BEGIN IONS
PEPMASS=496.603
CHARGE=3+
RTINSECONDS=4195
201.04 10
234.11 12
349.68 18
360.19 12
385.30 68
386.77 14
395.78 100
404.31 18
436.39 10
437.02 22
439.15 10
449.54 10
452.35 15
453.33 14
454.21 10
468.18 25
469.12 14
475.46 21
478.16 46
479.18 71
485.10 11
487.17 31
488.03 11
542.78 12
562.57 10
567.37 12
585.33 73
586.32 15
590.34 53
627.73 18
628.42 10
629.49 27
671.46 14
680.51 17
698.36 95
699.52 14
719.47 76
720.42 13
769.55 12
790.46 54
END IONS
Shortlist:
#1 TELVAAIAEDAGLSK: very strong, 99%
Matched intensity: 68%
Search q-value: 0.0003
Precursor neutral mass: 1486.787 Da
Order not fixed by the main ion series: T1-E2, L3-A6, G12-L13
Fragment matches:
y8²⁺: 395.78
b7: 698.36
y7: 719.47
b6: 585.33
b8²⁺: 385.30
y8: 790.46
y6: 590.34
y13²⁺: 629.49
y5: 475.46
b7²⁺: 349.68
y4: 404.31
b6+i: 586.32
y9²⁺: 452.35
b14²⁺: 671.46
b7+i: 699.52
y7+i: 720.42
b8: 769.55
b11²⁺: 542.78
y2: 234.11
y7²⁺: 360.19
b6-H2O: 567.37
b12-H2O²⁺: 562.57

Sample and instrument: enzyme=trypsin. Dissociation method: CID. Low-resolution MS/MS; allow 0.5 m/z on fragment masses.